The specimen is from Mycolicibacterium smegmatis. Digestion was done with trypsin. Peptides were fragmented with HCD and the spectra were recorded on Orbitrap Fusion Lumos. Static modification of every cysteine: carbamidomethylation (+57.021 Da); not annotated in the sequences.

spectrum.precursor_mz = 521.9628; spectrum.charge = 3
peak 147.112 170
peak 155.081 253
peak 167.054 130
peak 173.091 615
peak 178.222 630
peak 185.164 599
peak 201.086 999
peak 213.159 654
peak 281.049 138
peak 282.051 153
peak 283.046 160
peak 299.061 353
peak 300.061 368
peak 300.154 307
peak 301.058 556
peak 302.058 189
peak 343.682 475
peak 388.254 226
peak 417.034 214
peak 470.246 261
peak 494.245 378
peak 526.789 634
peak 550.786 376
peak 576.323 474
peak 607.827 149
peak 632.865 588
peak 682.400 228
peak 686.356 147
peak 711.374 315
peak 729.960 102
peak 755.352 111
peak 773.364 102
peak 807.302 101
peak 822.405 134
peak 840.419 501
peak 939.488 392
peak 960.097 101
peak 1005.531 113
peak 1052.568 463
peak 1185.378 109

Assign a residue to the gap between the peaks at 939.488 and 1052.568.
gap=113.080; residue=leucine or isoleucine (L/I); residue mass=113.084

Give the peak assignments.
147.11 (y1+ +K); 388.25 (y4+ +GAL); 711.37 (y7+ +HAD); 840.42 (y8+ +E); 939.49 (y9+ +V); 470.25 (y9++); 1052.57 (y10+ +L); 526.79 (y10++); 576.32 (y11++ +V); 632.87 (y12++ +L); 682.40 (y13++ +V); 201.09 (b2+ +AE); 300.15 (b3+ +V); 822.41 (y8-H2O+); 173.09 (a2+); 185.16 (int. VL-CO); 213.16 (int. VL)

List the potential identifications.
AEVLVLVEHADGALK (0.99)

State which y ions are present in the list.
y1, y4, y7, y8, y9, y10, y11, y12 and y13.

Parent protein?
Electron transfer flavoprotein alpha-subunit (etfA, I7FZT6), residues 2 to 16.

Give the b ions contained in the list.
b2 and b3.

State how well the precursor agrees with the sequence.
-0.2 ppm, based on a calculated m/z of 521.9629.